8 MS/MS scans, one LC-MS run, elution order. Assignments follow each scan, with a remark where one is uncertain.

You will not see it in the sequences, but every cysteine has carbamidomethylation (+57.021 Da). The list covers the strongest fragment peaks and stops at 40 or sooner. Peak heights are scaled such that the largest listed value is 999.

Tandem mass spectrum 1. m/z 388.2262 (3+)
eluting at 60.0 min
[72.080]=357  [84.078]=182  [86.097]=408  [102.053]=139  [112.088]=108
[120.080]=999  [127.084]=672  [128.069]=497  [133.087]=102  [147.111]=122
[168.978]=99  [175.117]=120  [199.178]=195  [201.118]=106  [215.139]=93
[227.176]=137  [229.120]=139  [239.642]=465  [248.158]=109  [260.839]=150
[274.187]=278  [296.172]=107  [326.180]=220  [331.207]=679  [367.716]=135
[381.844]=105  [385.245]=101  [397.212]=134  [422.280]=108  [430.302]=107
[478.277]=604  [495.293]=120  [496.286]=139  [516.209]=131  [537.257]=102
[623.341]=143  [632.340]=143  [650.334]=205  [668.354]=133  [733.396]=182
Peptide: VELATK[Carbamyl]FGVR 90%
Explained intensity: 49%
Interpreted peaks:
[72.080]=357(immonium V)  [84.078]=182(none)  [86.097]=408(immonium L/I)  [102.053]=139(none)  [112.088]=108(immonium R-NH3)
[120.080]=999(immonium F)  [127.084]=672(none)  [128.069]=497(none)  [133.087]=102(none)  [147.111]=122(none)
[168.978]=99(none)  [175.117]=120(y1)  [199.178]=195(none)  [201.118]=106(none)  [215.139]=93(none)
[227.176]=137(none)  [229.120]=139(b2)  [239.642]=465(y4²⁺)  [248.158]=109(none)  [260.839]=150(none)
[274.187]=278(y2)  [296.172]=107(none)  [326.180]=220(none)  [331.207]=679(y3)  [367.716]=135(none)
[381.844]=105(none)  [385.245]=101(none)  [397.212]=134(none)  [422.280]=108(none)  [430.302]=107(none)
[478.277]=604(y4)  [495.293]=120(none)  [496.286]=139(none)  [516.209]=131(none)  [537.257]=102(none)
[623.341]=143(none)  [632.340]=143(none)  [650.334]=205(none)  [668.354]=133(b6-NH3)  [733.396]=182(y6-NH3)

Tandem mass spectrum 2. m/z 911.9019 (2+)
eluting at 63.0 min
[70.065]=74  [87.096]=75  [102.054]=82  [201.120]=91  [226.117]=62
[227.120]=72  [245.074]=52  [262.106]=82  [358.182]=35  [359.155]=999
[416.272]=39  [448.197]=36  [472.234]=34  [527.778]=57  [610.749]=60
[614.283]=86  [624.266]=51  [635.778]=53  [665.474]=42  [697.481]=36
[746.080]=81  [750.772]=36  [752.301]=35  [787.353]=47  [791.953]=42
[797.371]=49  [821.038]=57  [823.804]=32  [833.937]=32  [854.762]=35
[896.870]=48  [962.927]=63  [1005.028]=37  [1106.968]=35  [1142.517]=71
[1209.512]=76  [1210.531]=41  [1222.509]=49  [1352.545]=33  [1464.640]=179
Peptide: DLQQEVTDGDVEIPQD with a sodium ion in place of a proton (+21.982 Da) (unlocalised) 40%
Interpreted peaks:
[70.065]=74(immonium P)  [87.096]=75(none)  [102.054]=82(immonium E)  [201.120]=91(a2)  [226.117]=62(internal PQ)
[227.120]=72(none)  [245.074]=52(y2-NH3)  [262.106]=82(y2)  [358.182]=35(none)  [359.155]=999(y3)
[416.272]=39(none)  [448.197]=36(none)  [472.234]=34(y4)  [527.778]=57(none)  [610.749]=60(none)
[614.283]=86(b5)  [624.266]=51(none)  [635.778]=53(none)  [665.474]=42(none)  [697.481]=36(none)
[746.080]=81(none)  [750.772]=36(none)  [752.301]=35(none)  [787.353]=47(none)  [791.953]=42(none)
[797.371]=49(b7-NH3)  [821.038]=57(none)  [823.804]=32(none)  [833.937]=32(none)  [854.762]=35(none)
[896.870]=48(none)  [962.927]=63(none)  [1005.028]=37(none)  [1106.968]=35(none)  [1142.517]=71(none)
[1209.512]=76(y11)  [1210.531]=41(none)  [1222.509]=49(b11)  [1352.545]=33(none)  [1464.640]=179(b13)

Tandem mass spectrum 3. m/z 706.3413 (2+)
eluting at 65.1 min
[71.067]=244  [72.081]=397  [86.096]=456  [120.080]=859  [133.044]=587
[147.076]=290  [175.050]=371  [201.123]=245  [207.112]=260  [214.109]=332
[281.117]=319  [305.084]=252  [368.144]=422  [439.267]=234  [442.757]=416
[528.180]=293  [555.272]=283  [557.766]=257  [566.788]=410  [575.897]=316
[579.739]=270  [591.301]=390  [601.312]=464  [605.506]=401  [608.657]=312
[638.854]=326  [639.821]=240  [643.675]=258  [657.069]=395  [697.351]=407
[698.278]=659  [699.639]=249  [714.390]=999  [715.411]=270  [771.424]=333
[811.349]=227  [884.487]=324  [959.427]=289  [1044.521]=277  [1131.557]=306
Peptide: KICAQIGLCSFD 99%
Explained intensity: 49%
Interpreted peaks:
[71.067]=244(none)  [72.081]=397(none)  [86.096]=456(immonium L/I)  [120.080]=859(immonium F)  [133.044]=587(immonium C(cam))
[147.076]=290(none)  [175.050]=371(none)  [201.123]=245(none)  [207.112]=260(none)  [214.109]=332(none)
[281.117]=319(y2)  [305.084]=252(none)  [368.144]=422(y3)  [439.267]=234(none)  [442.757]=416(b8²⁺)
[528.180]=293(y4)  [555.272]=283(none)  [557.766]=257(b10-NH3²⁺)  [566.788]=410(none)  [575.897]=316(none)
[579.739]=270(none)  [591.301]=390(none)  [601.312]=464(b5)  [605.506]=401(none)  [608.657]=312(none)
[638.854]=326(none)  [639.821]=240(b11²⁺)  [643.675]=258(none)  [657.069]=395(none)  [697.351]=407(none)
[698.278]=659(y6)  [699.639]=249(none)  [714.390]=999(b6)  [715.411]=270(none)  [771.424]=333(b7)
[811.349]=227(none)  [884.487]=324(b8)  [959.427]=289(none)  [1044.521]=277(b9)  [1131.557]=306(b10)

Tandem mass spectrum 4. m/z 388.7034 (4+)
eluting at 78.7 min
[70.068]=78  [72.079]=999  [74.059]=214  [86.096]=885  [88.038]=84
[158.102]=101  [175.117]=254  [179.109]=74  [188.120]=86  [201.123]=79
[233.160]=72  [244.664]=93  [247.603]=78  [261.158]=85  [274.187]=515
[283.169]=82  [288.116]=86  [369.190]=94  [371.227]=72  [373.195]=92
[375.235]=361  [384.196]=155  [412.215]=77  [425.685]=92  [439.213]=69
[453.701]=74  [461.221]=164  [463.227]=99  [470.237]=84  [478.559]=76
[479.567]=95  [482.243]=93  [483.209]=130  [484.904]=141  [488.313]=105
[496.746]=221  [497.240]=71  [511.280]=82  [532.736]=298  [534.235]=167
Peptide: no reliable match

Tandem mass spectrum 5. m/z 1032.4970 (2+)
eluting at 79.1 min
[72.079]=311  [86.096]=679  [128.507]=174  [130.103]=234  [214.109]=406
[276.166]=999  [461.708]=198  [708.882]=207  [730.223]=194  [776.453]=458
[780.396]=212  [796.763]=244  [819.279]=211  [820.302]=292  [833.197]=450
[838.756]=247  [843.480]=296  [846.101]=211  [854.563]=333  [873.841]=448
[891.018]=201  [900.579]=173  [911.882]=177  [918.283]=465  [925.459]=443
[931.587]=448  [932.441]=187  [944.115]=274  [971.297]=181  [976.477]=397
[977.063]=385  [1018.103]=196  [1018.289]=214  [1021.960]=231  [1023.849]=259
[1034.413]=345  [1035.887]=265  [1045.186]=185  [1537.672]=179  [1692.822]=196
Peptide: unknown

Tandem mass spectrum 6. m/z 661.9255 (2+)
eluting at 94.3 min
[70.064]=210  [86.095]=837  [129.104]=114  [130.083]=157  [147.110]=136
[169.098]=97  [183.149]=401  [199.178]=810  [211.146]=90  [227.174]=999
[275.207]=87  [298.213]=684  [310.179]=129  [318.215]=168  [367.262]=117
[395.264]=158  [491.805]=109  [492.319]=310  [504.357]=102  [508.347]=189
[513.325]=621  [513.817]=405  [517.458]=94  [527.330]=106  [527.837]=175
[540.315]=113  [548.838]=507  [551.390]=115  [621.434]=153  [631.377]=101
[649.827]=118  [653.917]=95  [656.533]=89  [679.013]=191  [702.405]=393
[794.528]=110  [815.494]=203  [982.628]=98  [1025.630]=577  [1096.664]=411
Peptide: LIAPILAELAK[Carbamyl]K 80%
Interpreted peaks:
[70.064]=210(immonium P)  [86.095]=837(immonium L/I)  [129.104]=114(none)  [130.083]=157(none)  [147.110]=136(y1)
[169.098]=97(internal AP)  [183.149]=401(none)  [199.178]=810(a2)  [211.146]=90(none)  [227.174]=999(b2)
[275.207]=87(none)  [298.213]=684(b3)  [310.179]=129(none)  [318.215]=168(y2)  [367.262]=117(none)
[395.264]=158(b4)  [491.805]=109(none)  [492.319]=310(none)  [504.357]=102(none)  [508.347]=189(b5)
[513.325]=621(y9²⁺)  [513.817]=405(none)  [517.458]=94(none)  [527.330]=106(none)  [527.837]=175(none)
[540.315]=113(none)  [548.838]=507(y10²⁺)  [551.390]=115(none)  [621.434]=153(b6)  [631.377]=101(y5)
[649.827]=118(none)  [653.917]=95(none)  [656.533]=89(none)  [679.013]=191(none)  [702.405]=393(y6)
[794.528]=110(none)  [815.494]=203(y7)  [982.628]=98(none)  [1025.630]=577(y9)  [1096.664]=411(y10)

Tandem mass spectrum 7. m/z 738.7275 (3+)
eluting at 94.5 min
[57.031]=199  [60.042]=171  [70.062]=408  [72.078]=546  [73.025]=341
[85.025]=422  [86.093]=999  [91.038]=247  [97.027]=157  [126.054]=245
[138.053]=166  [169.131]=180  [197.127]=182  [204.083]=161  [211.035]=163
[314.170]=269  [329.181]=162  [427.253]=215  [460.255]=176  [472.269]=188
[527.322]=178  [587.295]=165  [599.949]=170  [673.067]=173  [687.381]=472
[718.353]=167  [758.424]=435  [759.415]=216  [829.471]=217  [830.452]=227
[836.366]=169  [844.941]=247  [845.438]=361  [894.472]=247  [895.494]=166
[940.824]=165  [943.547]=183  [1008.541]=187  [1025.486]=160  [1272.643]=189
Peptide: VVDLVGDQDIPVIAAGGIVDAR + a sodium ion in place of a proton (+21.982 Da) (site open) 40%
Interpreted peaks:
[57.031]=199(none)  [60.042]=171(none)  [70.062]=408(none)  [72.078]=546(immonium V)  [73.025]=341(none)
[85.025]=422(none)  [86.093]=999(none)  [91.038]=247(none)  [97.027]=157(none)  [126.054]=245(none)
[138.053]=166(none)  [169.131]=180(none)  [197.127]=182(none)  [204.083]=161(none)  [211.035]=163(none)
[314.170]=269(b3)  [329.181]=162(none)  [427.253]=215(b4)  [460.255]=176(y4)  [472.269]=188(none)
[527.322]=178(none)  [587.295]=165(none)  [599.949]=170(none)  [673.067]=173(none)  [687.381]=472(y7)
[718.353]=167(none)  [758.424]=435(y8)  [759.415]=216(none)  [829.471]=217(y9)  [830.452]=227(none)
[836.366]=169(none)  [844.941]=247(y17²⁺)  [845.438]=361(y17²⁺ M+1)  [894.472]=247(y18²⁺)  [895.494]=166(none)
[940.824]=165(none)  [943.547]=183(none)  [1008.541]=187(y20²⁺)  [1025.486]=160(none)  [1272.643]=189(b12)

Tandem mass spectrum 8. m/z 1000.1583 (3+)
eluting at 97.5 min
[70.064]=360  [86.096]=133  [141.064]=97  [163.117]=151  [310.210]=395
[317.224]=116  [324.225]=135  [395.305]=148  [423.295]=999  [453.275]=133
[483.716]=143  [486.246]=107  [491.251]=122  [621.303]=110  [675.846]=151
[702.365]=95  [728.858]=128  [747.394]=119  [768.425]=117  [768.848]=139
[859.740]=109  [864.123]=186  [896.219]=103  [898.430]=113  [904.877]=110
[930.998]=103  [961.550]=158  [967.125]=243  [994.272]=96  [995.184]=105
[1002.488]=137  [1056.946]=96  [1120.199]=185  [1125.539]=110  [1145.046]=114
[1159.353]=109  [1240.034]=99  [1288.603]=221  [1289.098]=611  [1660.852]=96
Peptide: none found

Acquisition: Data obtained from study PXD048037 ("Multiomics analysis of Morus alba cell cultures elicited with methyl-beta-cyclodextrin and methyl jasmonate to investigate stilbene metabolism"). The sample material stems from Morus alba. Experimental condition: material: suspension culture cells; extract: total protein, phenol extraction, tryptic digest. Digestion: trypsin. Data were collected with CID fragmentation on 6550 iFunnel Q-TOF LC/MS.